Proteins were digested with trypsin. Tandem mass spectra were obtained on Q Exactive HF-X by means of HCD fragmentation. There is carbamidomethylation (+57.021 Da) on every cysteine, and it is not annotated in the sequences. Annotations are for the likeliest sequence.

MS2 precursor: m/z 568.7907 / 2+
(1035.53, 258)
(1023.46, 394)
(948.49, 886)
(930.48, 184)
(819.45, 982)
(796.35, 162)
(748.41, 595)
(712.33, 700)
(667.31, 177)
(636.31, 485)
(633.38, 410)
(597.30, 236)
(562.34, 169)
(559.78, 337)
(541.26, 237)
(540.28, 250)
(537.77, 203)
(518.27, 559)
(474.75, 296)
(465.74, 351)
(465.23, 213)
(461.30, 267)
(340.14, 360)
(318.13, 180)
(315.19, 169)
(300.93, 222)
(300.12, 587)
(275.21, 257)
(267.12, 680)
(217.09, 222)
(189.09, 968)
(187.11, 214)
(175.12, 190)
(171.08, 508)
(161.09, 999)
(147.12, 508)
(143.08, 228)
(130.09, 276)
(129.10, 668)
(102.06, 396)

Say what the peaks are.
- y1 +K, 147.12
- y2 +K, 275.21
- y3 +W, 461.30
- y4 +T, 562.34
- y5 +A, 633.38
- y6 +D, 748.41
- y7 +A, 819.45
- y8 +E, 948.49
- y8²⁺, 474.75
- y9 +S, 1035.53
- y9²⁺, 518.27
- b2 +TS, 189.09
- b3 +E, 318.13
- y1-H2O, 129.10
- y1-NH3, 130.09
- y8-H2O, 930.48
- y8-H2O²⁺, 465.74
- b2-H2O, 171.08
- b3-H2O, 300.12
- a2, 161.09
- precursor-H2O²⁺, 559.78
- int(SE), 217.09
- int(WK), 315.19
- immonium E, 102.06

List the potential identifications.
#1 TSEADATWKK [99%]